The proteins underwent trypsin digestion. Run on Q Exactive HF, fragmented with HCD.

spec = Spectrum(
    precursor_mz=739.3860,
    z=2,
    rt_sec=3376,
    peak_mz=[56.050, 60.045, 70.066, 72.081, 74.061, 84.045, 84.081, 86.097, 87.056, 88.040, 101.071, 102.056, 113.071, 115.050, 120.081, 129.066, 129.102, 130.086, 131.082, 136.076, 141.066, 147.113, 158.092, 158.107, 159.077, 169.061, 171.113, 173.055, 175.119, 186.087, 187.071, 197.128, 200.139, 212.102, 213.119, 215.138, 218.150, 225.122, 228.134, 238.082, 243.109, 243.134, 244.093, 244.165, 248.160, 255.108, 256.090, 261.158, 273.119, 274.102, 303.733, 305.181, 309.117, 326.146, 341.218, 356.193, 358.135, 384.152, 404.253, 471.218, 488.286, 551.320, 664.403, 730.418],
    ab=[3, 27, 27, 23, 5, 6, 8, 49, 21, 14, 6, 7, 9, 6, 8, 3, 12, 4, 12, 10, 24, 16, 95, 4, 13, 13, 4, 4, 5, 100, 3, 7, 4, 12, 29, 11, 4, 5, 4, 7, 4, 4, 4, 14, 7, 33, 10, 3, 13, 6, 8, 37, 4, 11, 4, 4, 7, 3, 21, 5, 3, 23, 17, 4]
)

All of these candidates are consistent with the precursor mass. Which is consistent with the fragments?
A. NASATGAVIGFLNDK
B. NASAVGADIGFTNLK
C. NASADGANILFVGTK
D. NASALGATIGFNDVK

Chosen: C (NASADGANILFVGTK).

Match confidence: near certain
Assigned peaks: immonium S = 60.045, immonium V = 72.081, immonium T = 74.061, immonium K-NH3 = 84.081, immonium L/I = 86.097, a1 = 87.056, immonium D = 88.040, int GA-CO = 101.071, immonium F = 120.081, int GA = 129.066, y1-H2O = 129.102, y1-NH3 = 130.086, int AS-CO = 131.082, int AS-H2O = 141.066, y1 = 147.113, a2 = 158.092, int AS = 159.077, b2-NH3 = 169.061, int DG = 173.055, b2 = 186.087, int AD = 187.071, int NI-CO = 200.139, int NI = 228.134, int GAN = 243.109, int ADG = 244.093, y2 = 248.160, b3-H2O = 255.108, b3-NH3 = 256.090, int LF = 261.158, b3 = 273.119, int SAD = 274.102, y3 = 305.181, b4-H2O = 326.146, int NIL = 341.218, int GANI = 356.193, int DGAN = 358.135, y4 = 404.253, int NILF = 488.286, y5 = 551.320, y6 = 664.403